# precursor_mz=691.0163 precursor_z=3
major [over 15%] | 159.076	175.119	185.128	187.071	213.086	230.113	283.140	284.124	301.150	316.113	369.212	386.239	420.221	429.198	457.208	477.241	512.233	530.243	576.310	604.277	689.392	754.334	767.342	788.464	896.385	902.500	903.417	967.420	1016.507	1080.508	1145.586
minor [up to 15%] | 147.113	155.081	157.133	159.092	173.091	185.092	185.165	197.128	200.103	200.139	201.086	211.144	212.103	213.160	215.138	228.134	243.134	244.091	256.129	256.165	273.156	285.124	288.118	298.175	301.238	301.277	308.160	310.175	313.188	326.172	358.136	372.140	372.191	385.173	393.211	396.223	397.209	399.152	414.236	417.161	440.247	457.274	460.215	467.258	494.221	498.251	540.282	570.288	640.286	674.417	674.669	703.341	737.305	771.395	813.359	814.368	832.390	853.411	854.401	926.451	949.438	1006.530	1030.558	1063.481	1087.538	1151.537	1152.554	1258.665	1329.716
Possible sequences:
  DAELTPDAIDQNVLVGGSTR (almost certain, 99%)
Modifications: none | Formula: C86H143N25O34 | Calculated mass: 2070.0229 Da | Mass error: +2.0 ppm | Share of listed intensity explained: 55% | Cleavages seen: 15 of 19 | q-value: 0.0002 | Neutral mass: 2070.027 Da
Labelled peaks:
157.133: int(AI-CO)
159.076: a2
173.091: int(AE-CO)
175.119: y1
185.092: int(PD-CO)
185.128: int(AI)
185.165: int(VL-CO)
187.071: b2
197.128: int(LT-H2O)
201.086: int(AE)
213.086: int(PD)
213.160: int(VL)
215.138: int(LT)
243.134: int(EL)
244.091: int(DQ)
284.124: int(PDA)
288.118: a3
301.150: int(VGGS)
316.113: b3
358.136: int(DQN)
385.173: int(TPDA)
397.209: int(PDAI)
420.221: y4
429.198: b4
460.215: y5-NH3
477.241: y5
512.233: b5-H2O
530.243: b5
576.310: y6
689.392: y7
771.395: y15++
788.464: y8
813.359: b8
902.500: y9
926.451: b9
1030.558: y10
1145.586: y11
1151.537: b11-H2O
1258.665: y12
1329.716: y13

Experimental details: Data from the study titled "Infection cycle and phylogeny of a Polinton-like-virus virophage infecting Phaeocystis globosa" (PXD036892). Experimental condition: method: Q Exactive HF. The enzyme used for digestion was trypsin. Note that fragmentation was by HCD.